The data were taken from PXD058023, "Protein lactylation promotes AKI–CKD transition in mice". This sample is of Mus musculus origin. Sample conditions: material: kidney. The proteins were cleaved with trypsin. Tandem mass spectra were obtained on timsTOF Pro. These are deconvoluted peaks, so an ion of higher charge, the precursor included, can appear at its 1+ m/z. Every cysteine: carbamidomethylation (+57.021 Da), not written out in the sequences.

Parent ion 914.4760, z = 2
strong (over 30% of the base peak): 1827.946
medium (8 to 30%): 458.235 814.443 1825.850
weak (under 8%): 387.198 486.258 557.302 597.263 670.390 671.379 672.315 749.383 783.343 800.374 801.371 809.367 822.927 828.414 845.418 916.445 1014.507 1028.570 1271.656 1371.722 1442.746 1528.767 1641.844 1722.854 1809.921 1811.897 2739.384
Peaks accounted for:
parent 1827.946
y4 458.235
y8 814.443
y3 387.198
y15 1641.844
b6 557.302
y9 1028.570
b9 1014.507
y14 1528.767
b12 1271.656
y6 670.390
b7 672.315
b5 486.258
b8-NH3 783.343
b8 800.374
Suggested sequence: SVLGEADQK(hib)GSLVAPDR - probable, 90%
Calculated mass: 1826.9374 Da
Matched intensity: 80%
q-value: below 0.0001
Source protein: Alanine--tRNA ligase, cytoplasmic (Aars1, Q8BGQ7)
Species: Mus musculus
Order taken from the database: S1-V2, G4-E5, G10-S11, P15-R17